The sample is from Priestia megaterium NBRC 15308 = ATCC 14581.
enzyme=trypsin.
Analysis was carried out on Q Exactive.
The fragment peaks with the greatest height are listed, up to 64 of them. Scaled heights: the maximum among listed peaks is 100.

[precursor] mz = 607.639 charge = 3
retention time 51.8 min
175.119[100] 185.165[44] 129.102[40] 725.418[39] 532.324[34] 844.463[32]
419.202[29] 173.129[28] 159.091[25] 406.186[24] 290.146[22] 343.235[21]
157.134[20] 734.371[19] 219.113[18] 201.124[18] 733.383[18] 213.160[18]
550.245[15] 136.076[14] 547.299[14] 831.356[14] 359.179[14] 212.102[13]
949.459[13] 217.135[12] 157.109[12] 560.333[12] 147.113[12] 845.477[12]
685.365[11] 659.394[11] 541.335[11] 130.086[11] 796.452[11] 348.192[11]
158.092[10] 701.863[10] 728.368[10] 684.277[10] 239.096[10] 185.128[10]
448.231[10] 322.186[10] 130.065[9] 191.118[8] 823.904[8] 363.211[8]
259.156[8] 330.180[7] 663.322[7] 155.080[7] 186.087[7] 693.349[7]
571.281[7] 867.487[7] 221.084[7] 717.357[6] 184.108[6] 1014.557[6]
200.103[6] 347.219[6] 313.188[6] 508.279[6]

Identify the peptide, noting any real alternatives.
RFDMIANEVGIREDR
Confidence in the match: very strong

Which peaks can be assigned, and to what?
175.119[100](y1) 185.165[44](?) 129.102[40](?) 725.418[39](?) 532.324[34](?) 844.463[32](y7)
419.202[29](b3) 173.129[28](?) 159.091[25](?) 406.186[24](?) 290.146[22](y2) 343.235[21](?)
157.134[20](?) 734.371[19](b6) 219.113[18](?) 201.124[18](?) 733.383[18](?) 213.160[18](?)
550.245[15](b4) 136.076[14](?) 547.299[14](?) 831.356[14](?) 359.179[14](b6-17^2) 212.102[13](?)
949.459[13](?) 217.135[12](?) 157.109[12](y1-18) 560.333[12](?) 147.113[12](?) 845.477[12](?)
685.365[11](?) 659.394[11](?) 541.335[11](?) 130.086[11](?) 796.452[11](?) 348.192[11](?)
158.092[10](y1-17) 701.863[10](b12^2) 728.368[10](y6-17) 684.277[10](?) 239.096[10](?) 185.128[10](?)
448.231[10](?) 322.186[10](?) 130.065[9](?) 191.118[8](?) 823.904[8](b14^2) 363.211[8](?)
259.156[8](?) 330.180[7](?) 663.322[7](b5) 155.080[7](?) 186.087[7](?) 693.349[7](b12-17^2)
571.281[7](y10-17^2) 867.487[7](?) 221.084[7](?) 717.357[6](?) 184.108[6](?) 1014.557[6](?)
200.103[6](?) 347.219[6](?) 313.188[6](?) 508.279[6](?)
Apparently also in the isolation window: SLFAAPSPTPVK, charge 2, m/z 607.84; its peaks: y1 147.11, b2 201.12, y3 343.24, b3 348.19, y5 541.34, y7 725.42, y8 796.45, y10 1014.56